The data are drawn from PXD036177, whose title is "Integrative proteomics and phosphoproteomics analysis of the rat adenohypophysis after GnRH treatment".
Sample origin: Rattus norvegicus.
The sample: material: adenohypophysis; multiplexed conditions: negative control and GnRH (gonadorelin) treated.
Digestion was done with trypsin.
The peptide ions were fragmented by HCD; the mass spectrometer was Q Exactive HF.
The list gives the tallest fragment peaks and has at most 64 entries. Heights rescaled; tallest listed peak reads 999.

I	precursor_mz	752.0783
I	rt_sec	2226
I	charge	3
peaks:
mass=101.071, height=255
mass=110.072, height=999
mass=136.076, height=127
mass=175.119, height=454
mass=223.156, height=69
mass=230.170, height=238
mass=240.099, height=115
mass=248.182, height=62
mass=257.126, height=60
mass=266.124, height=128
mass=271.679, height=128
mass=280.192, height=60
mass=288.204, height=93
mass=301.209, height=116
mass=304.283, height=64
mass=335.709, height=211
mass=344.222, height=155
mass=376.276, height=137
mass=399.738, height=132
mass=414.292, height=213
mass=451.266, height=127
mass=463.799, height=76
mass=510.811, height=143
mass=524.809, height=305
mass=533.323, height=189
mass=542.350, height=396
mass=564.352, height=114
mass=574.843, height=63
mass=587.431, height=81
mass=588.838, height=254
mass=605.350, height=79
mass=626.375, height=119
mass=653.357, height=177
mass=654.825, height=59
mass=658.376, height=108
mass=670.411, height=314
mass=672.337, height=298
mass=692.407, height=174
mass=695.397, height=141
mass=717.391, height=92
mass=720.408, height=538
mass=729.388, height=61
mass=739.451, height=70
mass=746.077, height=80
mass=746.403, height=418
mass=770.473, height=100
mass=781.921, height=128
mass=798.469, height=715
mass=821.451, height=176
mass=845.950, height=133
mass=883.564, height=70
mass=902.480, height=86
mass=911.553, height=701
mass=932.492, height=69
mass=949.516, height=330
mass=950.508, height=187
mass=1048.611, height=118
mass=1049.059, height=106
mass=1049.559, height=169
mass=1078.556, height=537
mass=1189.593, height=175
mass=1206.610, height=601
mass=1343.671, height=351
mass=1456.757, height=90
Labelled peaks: y1 +R = 175.119 | y2 +L = 288.204 | y3 +Y = 451.266 | y4 +L = 564.352 | y5 +Q = 692.407 | y6 +E = 821.451 | y7 +Q = 949.516 | y8 +E = 1078.556 | y9 +Q = 1206.610 | y10 +H = 1343.671 | y10++ = 672.337 | y11 +L = 1456.757 | b1 +[+229.1629]-A = 301.209 | b2 +L = 414.292 | b3 +Q = 542.350 | b4 +Q = 670.411 | b5 +Q = 798.469 | b6 +L = 911.553 | b7 +H = 1048.611 | b7++ = 524.809 | b8++ +Q = 588.838 | b9++ +E = 653.357 | b10++ +Q = 717.391 | b12++ +EQ = 845.950 | b13++ +L = 902.480 | y7-NH3 = 932.492 | y9-NH3 = 1189.593 | a5 = 770.473 | a6 = 883.564 | precursor-H2O+++ = 746.077 | precursor-NH3+++ = 746.403 | int QQ = 257.126 | int HQ = 266.124 | Imm-Q = 101.071 | Imm-H = 110.072 | Imm-Y = 136.076 | whole tag = 230.170
Peptide call: [+229.1629]-ALQQQLHQEQEQLYLR (99%)
Mods: a TMT 6/10/11-plex tag on the N-terminus
Molecular formula: C96[13C]4H161N28[15N]O30
Mass error: +2.7 ppm
Matched intensity: 74%
Bond coverage: 15 of 15
From protein: CDP-diacylglycerol--glycerol-3-phosphate 3-phosphatidyltransferase (Pgs1, A6HL41)
Location: 507-522
Order taken from the database: none